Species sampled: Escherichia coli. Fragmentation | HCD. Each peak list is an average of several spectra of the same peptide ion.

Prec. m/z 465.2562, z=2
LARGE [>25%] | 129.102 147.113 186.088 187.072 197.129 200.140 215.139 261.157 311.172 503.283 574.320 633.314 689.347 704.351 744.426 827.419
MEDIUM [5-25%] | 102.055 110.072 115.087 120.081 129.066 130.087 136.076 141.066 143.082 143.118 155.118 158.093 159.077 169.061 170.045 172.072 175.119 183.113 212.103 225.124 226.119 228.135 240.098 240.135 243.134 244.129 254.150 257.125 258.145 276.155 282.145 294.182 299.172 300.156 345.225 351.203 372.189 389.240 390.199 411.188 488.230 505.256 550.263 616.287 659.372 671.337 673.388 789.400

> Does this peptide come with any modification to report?
No.

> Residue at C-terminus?
Lysine, K.

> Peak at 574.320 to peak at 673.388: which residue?
A gap of 99.068 fits valine (V), residue mass 99.068.

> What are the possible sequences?
ANAVANLEK
Conf.: 99%

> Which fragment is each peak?
immonium E (102.055), y1-H2O (129.102), y1-NH3 (130.087), y1 (147.113), a2 (158.093), b2-NH3 (169.061), b2 (186.088), b3-NH3 (240.098), b3 (257.125), y2-H2O (258.145), y2 (276.155), internal ANL (299.172), y3 (389.240), y4 (503.283), y5 (574.320), y6 (673.388), y7 (744.426)

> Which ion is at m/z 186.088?
That's b2 at m/z 186.088, in other words the first 2 residues (AN), charge 1+.

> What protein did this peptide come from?
Cellulose synthase operon protein C (bcsC, P37650), residues 320 to 328.

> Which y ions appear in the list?
y1, y2, y3, y4, y5, y6 and y7.

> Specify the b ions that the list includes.
b2 and b3.